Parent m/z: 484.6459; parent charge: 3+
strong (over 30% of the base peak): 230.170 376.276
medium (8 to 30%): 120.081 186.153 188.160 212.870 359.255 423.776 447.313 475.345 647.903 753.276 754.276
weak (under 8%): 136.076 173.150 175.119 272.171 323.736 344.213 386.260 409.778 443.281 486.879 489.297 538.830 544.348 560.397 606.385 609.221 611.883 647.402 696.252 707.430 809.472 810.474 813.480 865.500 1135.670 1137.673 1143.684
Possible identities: {"[TMT6plex]-K[TMT6plex]SATMVK[TMT6plex]": "99%"}
Formula: C56[13C]12H121N12[15N]3O16S
Calculated monoisotopic mass: 1450.9150 Da
Error: +0.6 ppm
Share of listed intensity explained: 46%
Bond coverage: 5 of 6
Precursor neutral mass: 1450.916 Da
Residues whose order the peaks leave open: S2-A3
Matched peaks:
ion	m/z
cleaved tag	230.170
y1	376.276
b4++	423.776
y2	475.345
b5++	489.297
b6++	538.830
y3	606.385
y4	707.430
y6	865.500

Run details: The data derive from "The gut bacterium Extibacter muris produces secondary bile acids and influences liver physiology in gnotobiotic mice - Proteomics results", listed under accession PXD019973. This sample is of Mus musculus origin. Mice were colonized from birth with the minimal microbiota Oligo-MM with or without Extibacter muris and fed a low-fat or high-fat diet for eight weeks. Liver proteomes were measured by TMT-labelled untargeted proteomics to assess the effect of E. muris colonization. Conditions of this sample: material: liver. The peptides come from proteins digested with trypsin. Instrument | Q Exactive HF.